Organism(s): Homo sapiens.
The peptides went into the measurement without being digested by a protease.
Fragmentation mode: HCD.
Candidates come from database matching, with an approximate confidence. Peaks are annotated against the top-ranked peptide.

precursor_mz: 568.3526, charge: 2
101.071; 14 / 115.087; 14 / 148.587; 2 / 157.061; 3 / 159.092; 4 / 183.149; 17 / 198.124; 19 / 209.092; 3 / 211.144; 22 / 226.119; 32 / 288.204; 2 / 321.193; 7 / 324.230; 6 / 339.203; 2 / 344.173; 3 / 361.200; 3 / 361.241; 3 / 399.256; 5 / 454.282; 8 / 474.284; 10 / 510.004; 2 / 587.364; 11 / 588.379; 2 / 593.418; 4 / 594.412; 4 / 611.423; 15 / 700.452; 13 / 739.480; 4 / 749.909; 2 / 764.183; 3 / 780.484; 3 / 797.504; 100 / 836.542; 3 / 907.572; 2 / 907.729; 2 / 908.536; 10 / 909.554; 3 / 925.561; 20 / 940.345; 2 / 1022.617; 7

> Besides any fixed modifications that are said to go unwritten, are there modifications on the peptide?
Nope.

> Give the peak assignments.
y2: 361.200
y3: 474.284
y4: 587.364
y5: 700.452
y6: 797.504
y6++: 399.256
y7: 925.561
y8: 1022.617
b2: 211.144
b3: 339.203
y2-NH3: 344.173
y6-NH3: 780.484
y7-NH3: 908.536
b3-H2O: 321.193
a2: 183.149
internal PQ-CO: 198.124
internal PQ: 226.119
internal PLI: 324.230
internal PLILR: 593.418
Q immonium: 101.071
W immonium: 159.092

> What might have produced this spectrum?
1. LPQPLILRW, probability 0.99

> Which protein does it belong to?
HLA class I histocompatibility antigen, alpha chain F (HLA-F, P30511), residues 287 to 295.

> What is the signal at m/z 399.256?
The peak at m/z 399.256 is the ion y6++, which here means the last 6 residues (PLILRW), charge 2+.

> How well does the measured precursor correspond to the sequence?
Calculated m/z 568.3530 implies an error of -0.6 ppm.

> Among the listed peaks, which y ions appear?
y2, y3, y4, y5, y6, y7 and y8.